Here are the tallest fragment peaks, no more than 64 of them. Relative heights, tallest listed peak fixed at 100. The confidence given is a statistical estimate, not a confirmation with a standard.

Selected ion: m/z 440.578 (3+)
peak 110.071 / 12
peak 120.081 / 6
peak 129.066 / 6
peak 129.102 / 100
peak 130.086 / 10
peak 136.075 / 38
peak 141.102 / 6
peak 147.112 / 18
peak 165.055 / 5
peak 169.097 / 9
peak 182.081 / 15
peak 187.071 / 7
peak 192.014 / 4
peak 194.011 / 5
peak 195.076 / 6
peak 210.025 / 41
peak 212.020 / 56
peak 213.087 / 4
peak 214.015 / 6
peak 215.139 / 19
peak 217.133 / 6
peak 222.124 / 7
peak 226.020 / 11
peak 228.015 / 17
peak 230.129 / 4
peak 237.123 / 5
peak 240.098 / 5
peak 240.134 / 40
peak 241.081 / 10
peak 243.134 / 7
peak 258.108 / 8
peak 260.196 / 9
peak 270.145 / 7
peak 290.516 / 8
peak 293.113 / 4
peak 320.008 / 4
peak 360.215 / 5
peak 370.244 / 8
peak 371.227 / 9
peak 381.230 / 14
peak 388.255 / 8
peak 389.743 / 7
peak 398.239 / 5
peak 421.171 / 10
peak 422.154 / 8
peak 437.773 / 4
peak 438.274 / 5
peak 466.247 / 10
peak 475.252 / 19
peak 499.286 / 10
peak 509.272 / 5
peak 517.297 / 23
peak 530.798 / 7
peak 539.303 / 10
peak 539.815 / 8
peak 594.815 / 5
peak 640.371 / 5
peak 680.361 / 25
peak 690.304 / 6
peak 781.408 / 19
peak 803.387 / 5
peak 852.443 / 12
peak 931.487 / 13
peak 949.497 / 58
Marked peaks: 147.112 is y1; 260.196 is y2; 388.255 is y3; 517.297 is y4; 680.361 is y5; 781.408 is y6; 852.443 is y7; 949.497 is y8; 475.252 is y8(2+); 539.303 is y9(2+); 243.134 is b2; 371.227 is b3; 640.371 is b6; 129.102 is y1-H2O; 130.086 is y1-NH3; 370.244 is y3-H2O; 499.286 is y4-H2O; 931.487 is y8-H2O; 466.247 is y8-H2O(2+); 594.815 is y10-H2O(2+); 215.139 is a2; 270.145 is internal PAT; 398.239 is internal KPAT; 421.171 is internal YEQ; 690.304 is internal PATYEQ; 136.075 is Y immonium
Best candidate: LEKPATYEQIK 99%
Modifications: none
Precursor neutral mass: 1318.712 Da

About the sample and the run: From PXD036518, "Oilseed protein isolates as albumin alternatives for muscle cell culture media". Alkaline extraction (pH 12.5), acid precipitation (pH 4.5), resolubilization at pH 7.2, 3 kDa ultrafiltration; DTT/IAA, S-trap trypsin digestion; nanoLC C18 100-min gradient, Orbitrap Exploris 480 DDA. Sample conditions: organism: Glycine max; material: soybean protein isolate; extract: alkaline extraction, acid precipitation, soluble at pH 7.2, ultrafiltration 3 kDa. Proteins were digested with trypsin. Peptides were fragmented with HCD and the spectra were recorded on Orbitrap Exploris 480.